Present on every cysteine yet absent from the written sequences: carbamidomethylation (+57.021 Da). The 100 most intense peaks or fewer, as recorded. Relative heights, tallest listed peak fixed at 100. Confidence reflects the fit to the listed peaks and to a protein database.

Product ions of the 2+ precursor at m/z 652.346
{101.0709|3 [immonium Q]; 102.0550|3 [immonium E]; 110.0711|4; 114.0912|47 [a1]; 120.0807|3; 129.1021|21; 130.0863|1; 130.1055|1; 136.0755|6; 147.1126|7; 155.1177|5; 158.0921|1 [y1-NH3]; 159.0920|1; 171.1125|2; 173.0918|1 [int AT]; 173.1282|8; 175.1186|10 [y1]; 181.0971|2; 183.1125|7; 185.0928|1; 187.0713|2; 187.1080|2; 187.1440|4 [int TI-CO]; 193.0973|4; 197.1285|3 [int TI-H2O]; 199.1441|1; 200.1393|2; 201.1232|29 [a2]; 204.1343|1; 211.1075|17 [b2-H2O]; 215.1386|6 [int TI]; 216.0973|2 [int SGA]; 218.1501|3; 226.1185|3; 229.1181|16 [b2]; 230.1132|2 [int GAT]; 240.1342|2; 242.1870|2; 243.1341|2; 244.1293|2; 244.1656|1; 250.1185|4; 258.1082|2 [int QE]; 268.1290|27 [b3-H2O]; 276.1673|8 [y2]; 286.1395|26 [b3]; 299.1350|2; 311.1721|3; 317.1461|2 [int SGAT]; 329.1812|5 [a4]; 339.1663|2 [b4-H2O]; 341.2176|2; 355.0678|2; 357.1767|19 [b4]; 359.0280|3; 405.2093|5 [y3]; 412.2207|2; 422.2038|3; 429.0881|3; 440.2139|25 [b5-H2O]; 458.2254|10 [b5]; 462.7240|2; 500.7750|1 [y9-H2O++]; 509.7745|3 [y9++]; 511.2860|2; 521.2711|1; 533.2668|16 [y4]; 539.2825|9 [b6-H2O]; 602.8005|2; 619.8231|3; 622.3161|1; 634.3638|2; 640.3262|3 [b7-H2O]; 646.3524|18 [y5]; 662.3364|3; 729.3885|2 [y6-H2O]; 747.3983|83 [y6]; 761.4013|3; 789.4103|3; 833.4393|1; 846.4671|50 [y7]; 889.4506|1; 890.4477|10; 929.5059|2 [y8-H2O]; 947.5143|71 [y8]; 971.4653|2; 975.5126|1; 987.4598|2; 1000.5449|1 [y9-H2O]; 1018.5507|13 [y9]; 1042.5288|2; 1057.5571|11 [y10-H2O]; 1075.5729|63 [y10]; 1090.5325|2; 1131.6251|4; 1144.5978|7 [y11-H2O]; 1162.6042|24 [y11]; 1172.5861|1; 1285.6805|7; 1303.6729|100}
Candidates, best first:
1) [Acetyl]-VSGATVTIQETR, probability 0.80

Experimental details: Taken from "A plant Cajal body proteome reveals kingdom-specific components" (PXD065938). Sampled organism(s): Nicotiana benthamiana. Recorded for this sample: material: leaf nuclear fractions and isolated Cajal bodies; extract: fluorescence-activated sorted nuclei and particles, crosslink reversed; method: label-free, Orbitrap Exploris 480, top20 HCD; pooled peak list. Enzymatic digestion was performed using trypsin. Peaks come from MaxQuant's processed lists, in which most multiply charged fragments are given as 1+.